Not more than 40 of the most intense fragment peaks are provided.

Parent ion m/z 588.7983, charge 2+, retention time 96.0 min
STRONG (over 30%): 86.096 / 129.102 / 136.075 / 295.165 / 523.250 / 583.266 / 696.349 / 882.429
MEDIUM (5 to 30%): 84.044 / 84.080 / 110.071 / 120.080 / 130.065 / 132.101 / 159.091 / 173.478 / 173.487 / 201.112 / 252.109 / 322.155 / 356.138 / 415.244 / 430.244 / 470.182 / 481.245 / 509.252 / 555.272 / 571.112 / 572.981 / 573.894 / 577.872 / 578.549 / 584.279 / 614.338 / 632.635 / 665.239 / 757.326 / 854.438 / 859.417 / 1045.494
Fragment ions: {"y1 +L": 132.10, "y2 +Y": 295.17, "y3 +W": 481.25, "b3 +SMH": 356.14, "b4 +N": 470.18, "b5 +I": 583.27, "b6 +L": 696.35, "b7 +W": 882.43, "b8 +Y": 1045.49, "b8²⁺": 523.25, "a5": 555.27, "a7": 854.44, "internal HN": 252.11, "Imm-L/I": 86.10, "Imm-H": 110.07, "Imm-Y": 136.08, "Imm-W": 159.09}
Leading candidate: SMHNILWYL
Certainty: very strong
Runners-up: none close
PTMs: none
Error: +2.0 ppm
Bond coverage: 6 of 8
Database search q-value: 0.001
Protein's organism: Homo sapiens
Observed mass: 1175.582 Da

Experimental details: In terms of species, the sample is from Homo sapiens. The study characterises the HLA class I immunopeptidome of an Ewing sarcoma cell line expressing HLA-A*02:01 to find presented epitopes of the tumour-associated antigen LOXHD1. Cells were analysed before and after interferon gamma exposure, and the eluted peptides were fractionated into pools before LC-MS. Recorded for this sample: run type: fraction series; strain: SK-N-MC expressing HLA-A*02:01; material: cells; health: Ewing sarcoma; treatment: interferon gamma; dose: 100 IU/mL; time: 24 h; extract: HLA class I peptides (bb7.2 immunoprecipitation); fraction: 6. The peptides were measured without protease digestion. Peptides were fragmented with HCD and the spectra were recorded on Orbitrap Fusion.